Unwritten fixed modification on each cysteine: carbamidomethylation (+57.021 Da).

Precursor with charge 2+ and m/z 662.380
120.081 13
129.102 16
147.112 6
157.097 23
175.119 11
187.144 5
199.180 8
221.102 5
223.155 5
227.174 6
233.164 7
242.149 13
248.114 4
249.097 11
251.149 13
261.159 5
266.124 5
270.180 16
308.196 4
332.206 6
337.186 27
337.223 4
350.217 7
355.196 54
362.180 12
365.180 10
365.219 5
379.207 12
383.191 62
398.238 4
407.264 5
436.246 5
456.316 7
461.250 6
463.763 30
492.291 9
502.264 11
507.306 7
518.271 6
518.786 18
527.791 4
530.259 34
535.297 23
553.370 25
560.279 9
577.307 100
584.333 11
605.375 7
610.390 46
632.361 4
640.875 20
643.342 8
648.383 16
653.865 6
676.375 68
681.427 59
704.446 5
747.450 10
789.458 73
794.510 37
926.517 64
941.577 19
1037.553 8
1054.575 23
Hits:
1) [Carbamyl]-IIQHLVPASFR, probability 0.99
Mods: carbamylation on the N-terminus; Share of listed intensity explained: 59%; Cleavages seen: 7 of 10; Source protein: Mini-chromosome maintenance complex-binding protein (MCMBP, Q9BTE3); Position in protein: 409-419; Protein's organism: Homo sapiens; Neutral mass: 1322.745 Da
Labelled peaks: 577.307 -> y5+, 789.458 -> y7+, 676.375 -> y6+, 926.517 -> y8+, 355.196 -> internal-VPAS, 463.763 -> y8++, 157.097 -> b1+, 1054.575 -> y9+, 535.297 -> b4+, 518.786 -> y9-H2O++, 129.102 -> a1+, 648.383 -> b5+, 270.180 -> b2+, 120.081 -> imm. F, 242.149 -> internal-IQ, 251.149 -> internal-HL, 379.207 -> internal-IQH, 584.333 -> y10++, 175.119 -> y1+, 747.450 -> b6+, 492.291 -> internal-IQHL, 560.279 -> y5-NH3+, 1037.553 -> y9-NH3+, 350.217 -> internal-HLV, 507.306 -> a4+, 653.865 -> prec-NH3++, 518.271 -> b4-NH3+, 365.219 -> b6-H2O++, 223.155 -> internal-HL-CO, 266.124 -> internal-QH, 398.238 -> b3+, 527.791 -> y9++

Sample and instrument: Sample species: Homo sapiens. Sample conditions: run type: fraction series; strain: HEK293; material: cells; dose: 1 mg peptide; fraction: 06. Protease for the digest: trypsin. Precursors were fragmented using HCD.